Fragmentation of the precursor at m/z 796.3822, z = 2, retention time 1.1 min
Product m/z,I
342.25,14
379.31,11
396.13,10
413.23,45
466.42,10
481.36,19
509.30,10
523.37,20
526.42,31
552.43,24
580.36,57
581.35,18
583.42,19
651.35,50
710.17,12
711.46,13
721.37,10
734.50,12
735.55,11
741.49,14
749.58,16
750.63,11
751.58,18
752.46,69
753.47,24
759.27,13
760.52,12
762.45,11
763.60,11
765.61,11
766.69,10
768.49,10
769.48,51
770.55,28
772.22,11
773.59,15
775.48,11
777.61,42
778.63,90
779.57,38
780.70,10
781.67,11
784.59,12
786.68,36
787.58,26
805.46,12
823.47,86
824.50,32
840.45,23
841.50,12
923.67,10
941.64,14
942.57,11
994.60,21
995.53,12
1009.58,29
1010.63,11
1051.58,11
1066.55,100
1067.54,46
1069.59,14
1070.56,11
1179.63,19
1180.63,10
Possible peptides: {"[Acetyl]-QGNALGWATAGGSGFR": "fairly confident, 90%"}
Elemental formula: C69H102N22O22; Theoretical neutral mass: 1590.7539 Da; Bonds covered: 12 of 15; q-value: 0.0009; Neutral mass: 1590.750 Da
Ions assigned:
| m/z | ion |
|---|---|
| 379.31 | y3 |
| 466.42 | y4 |
| 523.37 | y5 |
| 580.36 | y6 |
| 651.35 | y7 |
| 752.46 | y8 |
| 823.47 | y9 |
| 1009.58 | y10 |
| 1066.55 | y11 |
| 1179.63 | y12 |
| 711.46 | y15^2+ |
| 342.25 | b3 |
| 413.23 | b4 |
| 526.42 | b5 |
| 583.42 | b6 |
| 769.48 | b7 |
| 840.45 | b8 |
| 941.64 | b9 |
| 1069.59 | b11 |
| 805.46 | y9-18 |
| 396.13 | b4-17 |
| 509.30 | b5-17 |
| 994.60 | b10-18 |
| 1051.58 | b11-18 |
| 741.49 | a7 |
| 581.35 | y6 isotope |
| 753.47 | y8 isotope |
| 770.55 | b7 isotope |
| 824.50 | y9 isotope |
| 841.50 | b8 isotope |
| 942.57 | b9 isotope |
| 1010.63 | y10 isotope |
| 1067.54 | y11 isotope |
| 1070.56 | b11 isotope |
| 1180.63 | y12 isotope |

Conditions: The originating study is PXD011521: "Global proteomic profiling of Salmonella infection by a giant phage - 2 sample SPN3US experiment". Enzyme: trypsin. Acquisition instrument: LTQ Orbitrap Velos. Expect fragment mass errors of up to 0.5 m/z.